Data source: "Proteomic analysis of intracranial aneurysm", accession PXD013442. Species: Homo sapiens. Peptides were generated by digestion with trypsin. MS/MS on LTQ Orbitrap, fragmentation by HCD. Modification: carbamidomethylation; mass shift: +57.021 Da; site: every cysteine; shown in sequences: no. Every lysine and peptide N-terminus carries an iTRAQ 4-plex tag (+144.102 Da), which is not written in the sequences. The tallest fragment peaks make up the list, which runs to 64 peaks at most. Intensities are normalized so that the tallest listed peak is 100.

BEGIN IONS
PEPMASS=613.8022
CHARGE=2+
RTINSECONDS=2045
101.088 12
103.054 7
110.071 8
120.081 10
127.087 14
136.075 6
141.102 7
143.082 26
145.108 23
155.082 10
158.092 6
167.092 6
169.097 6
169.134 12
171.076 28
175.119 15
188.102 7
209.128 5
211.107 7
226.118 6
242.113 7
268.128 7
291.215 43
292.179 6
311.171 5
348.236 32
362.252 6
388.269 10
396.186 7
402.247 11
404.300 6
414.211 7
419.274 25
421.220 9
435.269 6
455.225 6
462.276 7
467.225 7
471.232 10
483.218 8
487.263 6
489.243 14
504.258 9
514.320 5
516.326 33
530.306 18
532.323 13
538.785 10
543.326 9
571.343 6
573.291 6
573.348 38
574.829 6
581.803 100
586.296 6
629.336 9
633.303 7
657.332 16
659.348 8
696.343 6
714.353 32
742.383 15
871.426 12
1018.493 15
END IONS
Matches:
  FEM(ox)EQNLR 90%
Theoretical neutral mass: 1225.5883 Da
Matched intensity: 30%
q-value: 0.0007
Protein match: Keratin, type I cytoskeletal 9 (KRT9, P35527)
Position in protein: 243-250
Species: Homo sapiens
Order taken from the database: N6-L7
Assigned peaks:
mz,ion
120.081,imm F
145.108,intact tag
158.092,y1-NH3
175.119,y1
292.179,b1
402.247,y3
421.220,b2
504.258,b3-CH4SO
530.306,y4
581.803,parent-CH4SO++
633.303,b4-CH4SO
659.348,y5
742.383,y6-CH4SO
871.426,y7-CH4SO